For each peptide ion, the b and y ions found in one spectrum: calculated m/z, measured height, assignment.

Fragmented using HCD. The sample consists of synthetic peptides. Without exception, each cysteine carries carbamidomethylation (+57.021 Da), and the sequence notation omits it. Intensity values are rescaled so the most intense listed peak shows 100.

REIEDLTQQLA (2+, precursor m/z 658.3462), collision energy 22
	203.139(18) "y2"
	331.198(9) "y3"
	399.235(3) "b3"
	429.222(7) "b7 2+"
	459.256(4) "y4"
	493.251(13) "b8 2+"
	528.278(5) "b4"
	557.280(100) "b9 2+"
	560.304(5) "y5"
	613.822(75) "b10 2+"
	643.305(5) "b5"
	673.388(1) "y6"
	756.389(22) "b6"
	857.436(23) "b7"
	985.495(25) "b8"
	1113.553(49) "b9"

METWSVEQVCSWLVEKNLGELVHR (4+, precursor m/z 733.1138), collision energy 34
	175.119(89) "y1"
	261.090(81) "b2"
	312.178(30) "y2"
	362.138(43) "b3"
	411.246(27) "y3"
	524.330(27) "y4"
	533.312(19) "y9 2+"
	597.833(14) "y10 2+"
	647.367(49) "y11 2+"
	653.373(22) "y5"
	703.909(49) "y12 2+"
	710.394(97) "y6"
	796.949(11) "y13 2+"
	823.478(35) "y7"
	840.465(62) "y14 2+"
	890.455(11) "y22 3+"
	920.480(100) "y15 2+"
	933.469(14) "y23 3+"
	937.521(73) "y8"
	970.015(57) "y16 2+"
	1034.044(14) "y17 2+"
	1065.616(35) "y9"
	1098.565(24) "y18 2+"
	1191.615(24) "y20 2+"
	1194.659(49) "y10"
	1293.727(38) "y11"
	1406.811(19) "y12"

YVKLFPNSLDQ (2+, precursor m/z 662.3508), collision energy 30
	147.076(87) "y1"
	262.103(100) "y2"
	263.139(2) "b2"
	375.187(8) "y3"
	431.745(3) "b7 2+"
	462.219(4) "y4"
	651.386(2) "b5"
	748.439(2) "b6"
	862.482(6) "b7"
	949.514(15) "b8"
	1062.598(25) "b9"
	1160.631(2) "y10"
	1177.625(19) "b10"

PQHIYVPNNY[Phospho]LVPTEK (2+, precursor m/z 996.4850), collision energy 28
	147.113(1) "y1"
	226.119(6) "b2"
	276.155(5) "y2"
	363.178(31) "b3"
	377.203(2) "y3"
	474.256(100) "y4"
	476.262(26) "b4"
	573.324(9) "y5"
	639.325(31) "b5"
	653.784(6) "b10 2+"
	686.408(3) "y6"
	738.393(58) "b6"
	883.929(12) "y14 2+"
	929.438(2) "y7"
	1254.577(61) "y10"
	1353.645(8) "y11"
	1419.646(6) "b11"
	1516.708(18) "y12"
	1518.714(27) "b12"
	1629.792(3) "y13"

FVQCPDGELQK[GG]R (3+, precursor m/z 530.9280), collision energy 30
	175.119(52) "y1"
	247.144(43) "b2"
	329.703(24) "y4 2+"
	375.203(26) "b3"
	417.257(44) "y2"
	528.775(97) "y8 2+"
	535.233(23) "b4"
	545.315(100) "y3"
	608.791(84) "y9 2+"
	658.399(70) "y4"
	672.820(22) "y10 2+"
	787.442(15) "y5"
	804.334(15) "b7"
	844.464(43) "y6"
	933.377(17) "b8"
	959.490(21) "y7"
	1056.543(71) "y8"

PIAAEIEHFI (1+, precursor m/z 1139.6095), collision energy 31
	211.144(17) "b2"
	282.181(26) "b3"
	353.218(27) "b4"
	416.229(61) "y3"
	482.261(79) "b5"
	545.272(25) "y4"
	595.345(38) "b6"
	658.356(18) "y5"
	724.388(68) "b7"
	858.436(8) "y7"
	861.446(100) "b8"
	1008.515(67) "b9"

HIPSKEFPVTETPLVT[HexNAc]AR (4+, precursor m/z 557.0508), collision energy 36
	175.119(9) "y1"
	246.156(3) "y2"
	251.150(100) "b2"
	348.203(1) "b3"
	420.224(5) "b7 2+"
	468.751(3) "b8 2+"
	518.285(1) "b9 2+"
	550.283(4) "y3"
	633.330(4) "b11 2+"
	645.351(1) "y10 2+"
	649.352(12) "y4"
	683.854(2) "b12 2+"
	684.361(3) "b17 3+"
	692.373(2) "b6"
	762.436(5) "y5"
	838.456(2) "b15 2+"
	839.441(7) "b7"
	859.488(6) "y6"

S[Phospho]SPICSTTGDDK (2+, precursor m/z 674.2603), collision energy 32
	147.113(14) "y1"
	262.140(27) "y2"
	434.188(11) "y4"
	535.236(10) "y5"
	547.245(71) "y10 2+"
	636.284(11) "y6"
	723.316(40) "y7"
	883.346(91) "y8"
	996.430(100) "y9"
	1093.483(21) "y10"

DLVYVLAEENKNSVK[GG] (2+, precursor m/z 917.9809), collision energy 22
	229.118(10) "b2"
	261.156(100) "y1"
	328.187(26) "b3"
	360.224(19) "y2"
	447.256(11) "y3"
	491.250(29) "b4"
	561.299(9) "y4"
	590.318(39) "b5"
	623.325(2) "y10 2+"
	672.859(6) "y11 2+"
	689.394(7) "y5"
	694.856(2) "b12 2+"
	703.403(23) "b6"
	738.372(4) "b13 2+"
	754.391(23) "y12 2+"
	774.440(16) "b7"
	787.907(1) "b14 2+"
	803.437(15) "y6"
	803.925(8) "y13 2+"
	860.467(2) "y14 2+"
	903.482(11) "b8"
	932.480(19) "y7"
	1032.525(8) "b9"
	1061.522(29) "y8"
	1132.559(46) "y9"
	1146.568(2) "b10"
	1245.643(38) "y10"
	1274.663(3) "b11"
	1344.712(14) "y11"
	1388.706(6) "b12"
	1475.738(12) "b13"
	1507.775(8) "y12"
	1574.806(42) "b14"

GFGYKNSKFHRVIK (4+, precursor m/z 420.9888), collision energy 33
	147.113(38) "y1"
	205.097(27) "b2"
	260.197(10) "y2"
	262.119(4) "b3"
	277.142(2) "b5 2+"
	326.716(20) "y5 2+"
	338.878(2) "y8 3+"
	359.265(4) "y3"
	376.893(2) "y9 3+"
	400.250(29) "y6 2+"
	419.591(21) "y10 3+"
	464.298(10) "y7 2+"
	473.945(22) "y11 3+"
	492.953(100) "y12 3+"
	507.814(19) "y8 2+"
	515.366(14) "y4"
	541.975(2) "y13 3+"
	564.835(70) "y9 2+"
	628.883(65) "y10 2+"
	652.425(28) "y5"
	710.415(1) "y11 2+"
	738.925(1) "y12 2+"
	799.494(25) "y6"
	927.589(3) "y7"
	1014.621(5) "y8"
	1128.664(4) "y9"

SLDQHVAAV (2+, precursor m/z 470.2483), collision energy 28
	118.086(75) "y1"
	189.123(66) "y2"
	201.123(62) "b2"
	260.160(3) "y3"
	291.138(2) "b5 2+"
	316.150(9) "b3"
	340.672(8) "b6 2+"
	359.229(2) "y4"
	376.190(11) "b7 2+"
	411.709(7) "b8 2+"
	426.732(3) "y8 2+"
	444.209(3) "b4"
	496.288(19) "y5"
	581.268(38) "b5"
	624.346(12) "y6"
	680.336(47) "b6"
	739.373(100) "y7"
	751.373(82) "b7"
	822.410(64) "b8"
	852.457(4) "y8"